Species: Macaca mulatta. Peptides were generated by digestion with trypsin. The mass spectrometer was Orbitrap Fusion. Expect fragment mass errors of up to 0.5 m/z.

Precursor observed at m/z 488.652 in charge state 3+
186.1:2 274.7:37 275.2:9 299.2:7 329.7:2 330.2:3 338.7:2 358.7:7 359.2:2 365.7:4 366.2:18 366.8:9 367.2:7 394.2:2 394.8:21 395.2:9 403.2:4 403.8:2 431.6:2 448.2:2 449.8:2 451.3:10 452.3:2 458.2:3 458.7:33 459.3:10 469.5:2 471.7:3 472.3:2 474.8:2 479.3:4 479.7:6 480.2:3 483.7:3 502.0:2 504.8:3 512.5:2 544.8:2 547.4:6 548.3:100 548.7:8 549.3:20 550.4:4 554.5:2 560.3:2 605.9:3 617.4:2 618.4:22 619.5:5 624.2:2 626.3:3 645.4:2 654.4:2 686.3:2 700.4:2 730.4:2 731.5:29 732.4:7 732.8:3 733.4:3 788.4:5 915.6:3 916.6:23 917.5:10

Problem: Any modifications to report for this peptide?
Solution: Yes, the peptide bears a TMTpro tag on the N-terminus and a TMTpro tag on K8.

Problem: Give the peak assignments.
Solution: y2 at 548.3, y2 2+ at 274.7, b6 2+ at 458.7, b4 at 731.5, b6 at 916.6, b3 at 618.4, b5 2+ at 394.8, b4 2+ at 366.2, b6 13C at 917.5, y1 at 451.3, b4 13C at 732.4, b5 at 788.4, b3 13C at 619.5, y3 2+ at 338.7, y1 13C at 452.3

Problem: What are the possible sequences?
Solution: (+304.21)-LTVLGQPK(+304.21) (confidence 0.99)

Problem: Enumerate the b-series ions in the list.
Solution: b3, b4, b5 and b6.

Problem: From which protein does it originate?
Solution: Ig-like domain-containing protein (EGK_02860, G7N3E4), residues 130 to 137; it is shared, with other genes numbering 12.

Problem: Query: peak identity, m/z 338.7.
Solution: The signal at m/z 338.7 is annotated y3 2+: the last 3 residues (QPK), charge 2+.

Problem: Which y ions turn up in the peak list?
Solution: y1, y2 and y3.